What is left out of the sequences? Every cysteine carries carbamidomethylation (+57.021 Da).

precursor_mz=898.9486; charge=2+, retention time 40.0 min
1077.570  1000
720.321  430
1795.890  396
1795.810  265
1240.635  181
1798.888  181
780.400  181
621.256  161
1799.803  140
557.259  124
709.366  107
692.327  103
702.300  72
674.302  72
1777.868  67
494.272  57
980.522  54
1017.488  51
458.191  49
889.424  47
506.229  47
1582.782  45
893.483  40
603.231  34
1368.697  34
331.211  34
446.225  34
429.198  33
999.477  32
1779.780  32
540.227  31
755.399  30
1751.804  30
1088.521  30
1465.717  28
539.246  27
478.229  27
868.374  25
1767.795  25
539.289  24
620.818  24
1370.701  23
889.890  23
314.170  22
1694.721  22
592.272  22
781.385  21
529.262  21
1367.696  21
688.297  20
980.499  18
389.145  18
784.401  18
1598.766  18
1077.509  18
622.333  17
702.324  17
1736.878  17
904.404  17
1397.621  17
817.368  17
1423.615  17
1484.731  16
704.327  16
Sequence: VDVDQYPSIASQYGVR
Probability correct: 99%
Also possible: none found
PTMs: none | Chemical formula: C79H121N21O27 | Calculated mass: 1795.8741 Da | Matched intensity: 61% | Cleavages seen: 12 of 15 | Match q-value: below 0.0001 | Protein: Thioredoxin (D1632_01380, A0A3M7LEZ3) | Protein positions: 50-65 | Protein's organism: Chryseobacterium nematophagum | Precursor neutral mass: 1795.883 Da | Stretches of unproven order: V1-D2, G14-R16
Peaks accounted for:
  331.211 y3+
  494.272 y4+
  622.333 y5+
  709.366 y6+
  780.400 y7+
  893.483 y8+
  980.522 y9+
  1077.570 y10+
  539.289 y10++
  1240.635 y11+
  620.818 y11++
  1368.697 y12+
  1582.782 y14+
  314.170 b3+
  429.198 b4+
  557.259 b5+
  720.321 b6+
  817.368 b7+
  904.404 b8+
  1017.488 b9+
  1088.521 b10+
  692.327 y6-NH3+
  1465.717 y13-H2O+
  539.246 b5-H2O+
  540.227 b5-NH3+
  702.300 b6-H2O+
  999.477 b9-H2O+
  529.262 a5+
  458.191 DVDQ internal
  506.229 VDQY internal

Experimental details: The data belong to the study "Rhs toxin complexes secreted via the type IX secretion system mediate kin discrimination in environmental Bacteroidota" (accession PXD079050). Sample from Chryseobacterium nematophagum. Sample details: material: culture supernatant (secreted proteins); time: overnight culture; extract: TCA precipitation. The enzyme used for digestion was trypsin. Analysis was carried out on timsTOF HT.